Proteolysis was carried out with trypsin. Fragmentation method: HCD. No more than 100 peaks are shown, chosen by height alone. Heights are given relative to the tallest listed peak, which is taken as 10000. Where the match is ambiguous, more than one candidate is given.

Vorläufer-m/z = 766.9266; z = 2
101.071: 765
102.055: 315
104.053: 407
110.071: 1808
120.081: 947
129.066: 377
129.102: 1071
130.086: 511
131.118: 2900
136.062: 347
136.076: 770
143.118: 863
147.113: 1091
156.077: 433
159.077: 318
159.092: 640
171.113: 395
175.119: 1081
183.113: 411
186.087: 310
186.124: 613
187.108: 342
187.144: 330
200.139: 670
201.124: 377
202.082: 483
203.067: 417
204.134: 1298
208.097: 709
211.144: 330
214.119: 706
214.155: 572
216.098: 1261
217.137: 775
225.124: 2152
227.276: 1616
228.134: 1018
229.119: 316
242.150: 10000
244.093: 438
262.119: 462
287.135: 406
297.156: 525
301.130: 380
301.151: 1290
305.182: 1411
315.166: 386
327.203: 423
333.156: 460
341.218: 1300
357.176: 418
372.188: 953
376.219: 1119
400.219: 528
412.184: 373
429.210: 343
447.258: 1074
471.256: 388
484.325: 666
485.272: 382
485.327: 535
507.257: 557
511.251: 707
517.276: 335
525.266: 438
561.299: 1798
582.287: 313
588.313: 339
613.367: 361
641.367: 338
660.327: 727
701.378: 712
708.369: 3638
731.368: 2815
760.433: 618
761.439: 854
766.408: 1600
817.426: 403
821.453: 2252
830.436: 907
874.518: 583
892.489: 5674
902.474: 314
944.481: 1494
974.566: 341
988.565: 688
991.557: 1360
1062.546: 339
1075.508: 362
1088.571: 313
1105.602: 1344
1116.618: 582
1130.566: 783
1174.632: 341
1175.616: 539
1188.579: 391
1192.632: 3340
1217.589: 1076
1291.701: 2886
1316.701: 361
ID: IQVSNVAIFNAATGK
Confidence: 99%
Modified residues: none | Elemental formula: C68H113N19O21 | Theoretical neutral mass: 1531.8358 Da | Mass error: +1.8 ppm | Share of listed intensity explained: 61% | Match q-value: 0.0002 | Neutral mass: 1531.839 Da | Specificity: one end was not made by the enzyme | Residues the ladder does not order: I1-Q2
Ions assigned:
101.071 → immonium Q
120.081 → immonium F
129.102 → y1-H2O
130.086 → y1-NH3
143.118 → internal VA-CO
147.113 → y1
159.077 → internal TG
171.113 → internal VA
186.087 → internal NA
186.124 → y2-H2O
187.108 → y2-NH3
200.139 → internal QV-CO
202.082 → internal SN
204.134 → y2
214.119 → internal NV
214.155 → a2
225.124 → b2-NH3
228.134 → internal QV
242.150 → b2
262.119 → internal FN
297.156 → internal QVS-H2O
301.151 → internal VSN
305.182 → y3
315.166 → internal QVS
333.156 → internal FNA
341.218 → b3
372.188 → internal SNVA
376.219 → y4
400.219 → internal VSNV
429.210 → internal QVSN
447.258 → y5
525.266 → b5-NH3
561.299 → y6
613.367 → a6
641.367 → b6
701.378 → y14-H2O²⁺
708.369 → y7
821.453 → y8
892.489 → y9
991.557 → y10
1088.571 → y11-NH3
1105.602 → y11
1174.632 → y12-H2O
1175.616 → y12-NH3
1192.632 → y12
1291.701 → y13